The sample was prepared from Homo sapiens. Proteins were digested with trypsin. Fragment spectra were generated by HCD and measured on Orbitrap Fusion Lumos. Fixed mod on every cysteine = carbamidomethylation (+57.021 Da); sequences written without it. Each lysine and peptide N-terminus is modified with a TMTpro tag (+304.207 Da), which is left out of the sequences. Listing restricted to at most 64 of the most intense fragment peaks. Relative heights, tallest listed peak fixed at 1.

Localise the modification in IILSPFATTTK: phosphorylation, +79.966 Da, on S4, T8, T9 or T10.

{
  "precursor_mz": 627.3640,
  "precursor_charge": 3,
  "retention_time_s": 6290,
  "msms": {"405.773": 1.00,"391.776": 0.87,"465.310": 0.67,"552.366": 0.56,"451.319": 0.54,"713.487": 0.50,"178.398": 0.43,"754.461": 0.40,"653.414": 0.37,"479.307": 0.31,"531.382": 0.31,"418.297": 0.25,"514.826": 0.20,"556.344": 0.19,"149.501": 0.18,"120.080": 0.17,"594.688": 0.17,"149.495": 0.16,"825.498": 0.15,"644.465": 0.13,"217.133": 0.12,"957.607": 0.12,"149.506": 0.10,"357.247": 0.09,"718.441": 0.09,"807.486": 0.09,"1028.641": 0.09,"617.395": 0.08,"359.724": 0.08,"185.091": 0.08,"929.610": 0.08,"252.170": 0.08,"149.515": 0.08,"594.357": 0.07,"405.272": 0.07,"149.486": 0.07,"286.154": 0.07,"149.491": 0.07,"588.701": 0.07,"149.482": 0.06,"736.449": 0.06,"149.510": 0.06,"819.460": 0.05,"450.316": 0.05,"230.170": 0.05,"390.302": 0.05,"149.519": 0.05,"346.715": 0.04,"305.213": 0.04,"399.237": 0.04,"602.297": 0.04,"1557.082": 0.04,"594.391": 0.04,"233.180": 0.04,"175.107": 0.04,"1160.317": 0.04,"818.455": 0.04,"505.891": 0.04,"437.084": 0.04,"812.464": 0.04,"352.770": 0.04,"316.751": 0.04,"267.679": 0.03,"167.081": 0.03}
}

It sits on S4: IILS[Phospho]PFATTTK. Ion(s) y4 at 754.461 and y5 at 825.498: match for S4, no match for T8. Take y3 at 653.414, y4 at 754.461 and y5 at 825.498: this evidence fits S4 and not T9. The evidence from y2 at 552.366, y3 at 653.414 and y4 at 754.461 fits S4 and not T10.

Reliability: confident, 99%
Fragment annotation: 451.32 [y1], 552.37 [y2], 653.41 [y3], 754.46 [y4], 825.50 [y5], 418.30 [b1], 531.38 [b2], 644.47 [b3], 267.68 [y2-H2O++], 736.45 [y4-H2O], 807.49 [y5-H2O], 713.49 [b4-H3PO4], 957.61 [b6-H3PO4], 1028.64 [b7-H3PO4], 390.30 [a1], 120.08 [imm F], 305.21 [tag ion]